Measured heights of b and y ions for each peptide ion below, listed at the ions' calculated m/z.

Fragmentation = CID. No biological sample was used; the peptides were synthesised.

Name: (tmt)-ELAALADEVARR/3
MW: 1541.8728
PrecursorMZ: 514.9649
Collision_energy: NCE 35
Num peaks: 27
175.12 15 y1
201.63 2 y3^2
251.17 22 y4^2
315.69 100 y5^2
331.22 4 y2
359.21 8 b1
373.20 8 y6^2
402.26 19 y3
408.72 7 y7^2
465.26 19 y8^2
472.30 20 b2
500.78 33 y9^2
501.33 16 y4
536.30 5 y10^2
543.33 18 b3
592.84 16 y11^2
614.37 68 b4
630.37 12 y5
684.89 76 b11^2
727.46 33 b5
745.40 4 y6
798.49 16 b6
816.43 3 y7
913.52 48 b7
1042.56 8 b8
1141.63 1 b9
1212.67 2 b10

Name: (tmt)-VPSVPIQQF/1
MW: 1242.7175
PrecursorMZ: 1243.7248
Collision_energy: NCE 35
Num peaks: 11
422.20 2 y3
426.29 1 b2
513.32 14 b3
612.39 68 b4
632.34 60 y5
709.44 2 b5
731.41 8 y6
822.53 16 b6
915.49 100 y8
950.59 22 b7
1078.65 33 b8

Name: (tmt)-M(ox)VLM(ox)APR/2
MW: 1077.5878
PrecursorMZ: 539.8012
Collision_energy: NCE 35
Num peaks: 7
377.21 2 b1
476.27 100 b2
589.36 1 b3
702.40 2 y6
736.39 1 b4
807.43 3 b5
904.48 1 b6

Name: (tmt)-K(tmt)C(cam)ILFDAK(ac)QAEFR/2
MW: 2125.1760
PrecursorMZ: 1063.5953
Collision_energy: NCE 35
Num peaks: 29
322.19 4 y2
522.27 2 y4
587.43 10 b1
618.36 6 b6^2
650.33 2 y5
653.88 2 b7^2
738.94 7 b8^2
747.46 7 b2
802.97 7 b9^2
820.43 4 y6
838.48 7 b10^2
860.54 10 b3
891.47 100 y7
903.01 9 b11^2
973.63 13 b4
976.54 7 b12^2
1006.50 10 y8
1120.70 7 b5
1153.56 11 y9
1235.72 87 b6
1266.65 12 y10
1306.76 3 b7
1379.73 6 y11
1476.86 6 b8
1539.76 14 y12
1604.92 4 b9
1675.96 2 b10
1805.00 8 b11
1952.07 5 b12

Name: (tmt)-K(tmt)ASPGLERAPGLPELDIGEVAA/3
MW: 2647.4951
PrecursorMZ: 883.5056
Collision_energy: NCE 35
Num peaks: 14
571.35 4 b7^2
649.40 11 b8^2
684.92 18 b9^2
754.41 50 y15^2
818.93 93 y16^2
931.55 21 b14^2
988.09 32 b15^2
1013.51 11 y10
1045.60 68 b16^2
1102.15 54 b17^2
1130.66 18 b18^2
1195.18 100 b19^2
1244.71 18 b20^2
1280.67 4 y13

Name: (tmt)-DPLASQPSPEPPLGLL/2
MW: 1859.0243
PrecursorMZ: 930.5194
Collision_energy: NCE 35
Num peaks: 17
345.20 3 b1
512.34 1 y5
555.33 8 b3
609.40 88 y6
626.37 9 b4
713.40 15 b5
738.44 2 y7
835.49 39 y8
841.46 100 b6
1019.58 85 y10
1025.55 42 b8
1147.64 10 y11
1234.67 16 y12
1251.64 84 b10
1305.70 3 y13
1515.84 4 y15
1558.83 2 b13

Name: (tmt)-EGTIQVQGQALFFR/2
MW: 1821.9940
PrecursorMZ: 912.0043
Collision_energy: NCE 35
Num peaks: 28
322.19 5 y2
359.21 25 b1
416.23 13 b2
469.26 13 y3
517.28 52 b3
582.34 13 y4
597.32 3 y10^2
630.37 43 b4
653.38 17 y5
704.39 2 y12^2
732.90 2 y13^2
758.42 100 b5
781.44 7 y6
838.46 53 y7
857.49 62 b6
966.52 67 y8
985.55 45 b7
1042.57 12 b8
1065.58 58 y9
1170.63 22 b9
1193.64 79 y10
1241.67 26 b10
1306.73 33 y11
1354.75 25 b11
1407.77 11 y12
1464.80 50 y13
1501.82 13 b12
1648.89 14 b13

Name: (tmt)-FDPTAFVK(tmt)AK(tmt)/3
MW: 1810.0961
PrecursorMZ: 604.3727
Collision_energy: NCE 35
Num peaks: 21
376.28 8 y1
377.24 5 b1
402.79 4 y3^2
447.31 6 y2
452.32 4 y4^2
492.27 48 b2
525.86 7 y5^2
561.38 6 y6^2
589.32 4 b3
611.90 1 y7^2
660.43 100 y8^2
682.90 6 b8^2
690.37 1 b4
717.94 5 y9^2
718.42 10 b9^2
761.40 3 b5
804.57 5 y3
903.64 2 y4
908.47 2 b6
1007.54 1 b7
1050.71 2 y5

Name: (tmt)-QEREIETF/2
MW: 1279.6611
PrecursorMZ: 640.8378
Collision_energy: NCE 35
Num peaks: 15
267.13 8 y2
358.23 9 b1
386.71 18 b4^2
397.71 2 y6^2
443.25 13 b5^2
487.27 16 b2
507.77 100 b6^2
509.26 6 y4
558.30 64 b7^2
772.42 3 b4
794.40 14 y6
885.50 6 b5
923.45 13 y7
1014.54 12 b6
1115.59 2 b7

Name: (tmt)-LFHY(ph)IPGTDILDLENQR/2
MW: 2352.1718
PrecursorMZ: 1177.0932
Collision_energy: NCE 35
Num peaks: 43
343.25 6 b1
417.22 8 y3
490.32 17 b2
500.77 1 y8^2
546.26 6 y4
608.81 1 y10^2
619.81 1 b8^2
627.38 17 b3
637.32 1 y11^2
659.35 58 y5
677.33 3 b9^2
685.85 2 y12^2
733.87 2 b10^2
742.39 4 y13^2
774.37 15 y6
790.41 16 b11^2
847.92 9 b12^2
863.91 1 y14^2
870.41 32 b4
887.46 11 y7
904.47 14 b13^2
932.44 7 y15^2
968.99 4 b14^2
983.50 69 b5
1000.54 46 y8
1005.97 8 y16^2
1080.55 9 b6
1090.04 11 b16^2
1115.57 19 y9
1137.57 73 b7
1216.62 7 y10
1238.62 5 b8
1273.64 13 y11
1353.64 50 b9
1370.69 100 y12
1466.73 10 b10
1483.78 17 y13
1579.81 9 b11
1694.84 33 b12
1726.80 9 y14
1807.92 3 b13
1863.86 8 y15
1936.97 7 b14